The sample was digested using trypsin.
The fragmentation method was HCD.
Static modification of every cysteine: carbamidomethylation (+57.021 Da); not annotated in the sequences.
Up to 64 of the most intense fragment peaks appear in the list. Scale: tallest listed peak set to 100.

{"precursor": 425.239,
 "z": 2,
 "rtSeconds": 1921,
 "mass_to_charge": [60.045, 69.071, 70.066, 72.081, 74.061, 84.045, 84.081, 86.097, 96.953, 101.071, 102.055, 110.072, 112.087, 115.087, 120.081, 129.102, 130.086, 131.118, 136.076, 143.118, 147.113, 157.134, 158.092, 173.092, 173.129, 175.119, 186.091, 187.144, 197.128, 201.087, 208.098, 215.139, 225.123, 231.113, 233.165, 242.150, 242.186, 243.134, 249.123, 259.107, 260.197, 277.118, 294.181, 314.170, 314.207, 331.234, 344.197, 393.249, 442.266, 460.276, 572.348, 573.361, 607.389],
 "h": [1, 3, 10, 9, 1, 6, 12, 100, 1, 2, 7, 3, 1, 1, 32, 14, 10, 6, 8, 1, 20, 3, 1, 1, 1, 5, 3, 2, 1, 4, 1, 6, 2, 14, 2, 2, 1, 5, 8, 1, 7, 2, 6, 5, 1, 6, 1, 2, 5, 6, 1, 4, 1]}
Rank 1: EFIEALK
Confidence: confident
Calculated monoisotopic mass: 848.4644 Da; Observed mass: 848.463 Da; Order taken from the database: E1-F2
Interpreted peaks: 147.11 -> y1 | 260.20 -> y2 | 331.23 -> y3 | 460.28 -> y4 | 573.36 -> y5 | 277.12 -> b2 | 129.10 -> y1-H2O | 130.09 -> y1-NH3 | 242.19 -> y2-H2O | 314.21 -> y3-NH3 | 442.27 -> y4-H2O | 259.11 -> b2-H2O | 102.06 -> a1 | 249.12 -> a2 | 173.09 -> int EA-CO | 201.09 -> int EA | 215.14 -> int IE-CO | 225.12 -> int IE-H2O | 243.13 -> int IE | 314.17 -> int IEA | 84.05 -> imm(E-H2O) | 84.08 -> imm(K-NH3) | 86.10 -> imm(L/I) | 120.08 -> imm(F)